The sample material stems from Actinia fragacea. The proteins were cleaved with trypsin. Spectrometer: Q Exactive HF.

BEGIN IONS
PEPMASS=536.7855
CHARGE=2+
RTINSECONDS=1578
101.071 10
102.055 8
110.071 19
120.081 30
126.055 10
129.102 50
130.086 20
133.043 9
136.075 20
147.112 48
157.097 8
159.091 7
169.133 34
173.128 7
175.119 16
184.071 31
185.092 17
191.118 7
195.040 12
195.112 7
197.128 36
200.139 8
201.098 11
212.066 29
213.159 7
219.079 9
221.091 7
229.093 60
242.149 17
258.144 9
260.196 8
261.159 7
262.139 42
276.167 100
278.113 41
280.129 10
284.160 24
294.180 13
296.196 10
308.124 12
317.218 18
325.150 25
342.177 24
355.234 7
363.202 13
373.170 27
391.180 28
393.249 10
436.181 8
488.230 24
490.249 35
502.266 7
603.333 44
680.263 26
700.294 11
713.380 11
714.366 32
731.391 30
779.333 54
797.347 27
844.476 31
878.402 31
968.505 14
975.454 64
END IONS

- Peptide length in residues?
  Residue count: 9.

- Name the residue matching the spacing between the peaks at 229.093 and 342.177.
  The spacing comes out at 113.084. That corresponds to leucine or isoleucine (L/I), residue mass 113.084.

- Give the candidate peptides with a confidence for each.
  NNLQLVEDK - secure

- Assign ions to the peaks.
  b2 = 229.093 | y1-H2O = 129.102 | y1 = 147.112 | y5 = 603.333 | y2 = 262.139 | y4 = 490.249 | y6-NH3 = 714.366 | y7 = 844.476 | y6 = 731.391 | b2-NH3 = 212.066 | y3 = 391.180 | y3-H2O = 373.170 | b3-NH3 = 325.150 | b3 = 342.177 | y1-NH3 = 130.086 | a2 = 201.098 | y6-H2O = 713.380 | imm. Q = 101.071 | imm. E = 102.055 | LQL internal = 355.234

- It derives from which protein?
  Small glutamine-rich tetratricopeptide repeat-containing protein alpha-like (LOC116307820, A0A6P8J2Y9, Actinia tenebrosa), residues 117 to 125.

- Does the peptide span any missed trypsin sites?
  No missed cleavages.

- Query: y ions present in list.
  y1, y2, y3, y4, y5, y6 and y7.